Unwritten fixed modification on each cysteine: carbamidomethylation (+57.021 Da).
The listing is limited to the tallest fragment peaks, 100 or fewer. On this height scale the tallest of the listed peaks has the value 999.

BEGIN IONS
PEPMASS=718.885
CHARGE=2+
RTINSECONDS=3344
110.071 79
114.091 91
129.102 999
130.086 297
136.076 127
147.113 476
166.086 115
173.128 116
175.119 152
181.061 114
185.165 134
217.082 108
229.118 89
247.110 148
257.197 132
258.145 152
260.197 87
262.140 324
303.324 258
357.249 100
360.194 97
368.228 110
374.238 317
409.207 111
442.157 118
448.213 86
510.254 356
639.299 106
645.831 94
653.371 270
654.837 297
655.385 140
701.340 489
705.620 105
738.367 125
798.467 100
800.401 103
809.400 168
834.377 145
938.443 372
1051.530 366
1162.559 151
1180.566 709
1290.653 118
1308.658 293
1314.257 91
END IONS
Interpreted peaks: 147.113 -> y1 +K, 262.140 -> y2 +D, 409.207 -> y3 +F, 510.254 -> y4 +T, 639.299 -> y5 +E, 738.367 -> y6 +V, 809.400 -> y7 +A, 938.443 -> y8 +E, 1051.530 -> y9 +I, 1180.566 -> y10 +E, 1308.658 -> y11 +K, 654.837 -> y11++, 257.197 -> b2 +KK, 798.467 -> b7, 1290.653 -> b11, 645.831 -> b11++, 129.102 -> y1-H2O, 130.086 -> y1-NH3, 1162.559 -> y10-H2O, 368.228 -> b3-H2O, 229.118 -> int. VE, 258.145 -> int. KE
Likeliest peptide: KKEIEAVETFDK
Confidence: 99%
Modified residues: none; Formula: C64H105N15O22; Theoretical neutral mass: 1435.7559 Da; Bond coverage: 11 of 11; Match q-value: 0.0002; Order taken from the database: none

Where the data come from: Sample details: organism: microbial mat metagenome (Epsilon- and Gammaproteobacteria); material: filamentous microbial biofilm; setting: shallow-water marine gas vent, about 3 m depth; extract: total protein, Laemmli buffer and urea, in-gel trypsin digest; method: label-free nanoLC-MS/MS, C18, Q Exactive HF, data-dependent acquisition. Proteolysis was carried out with trypsin.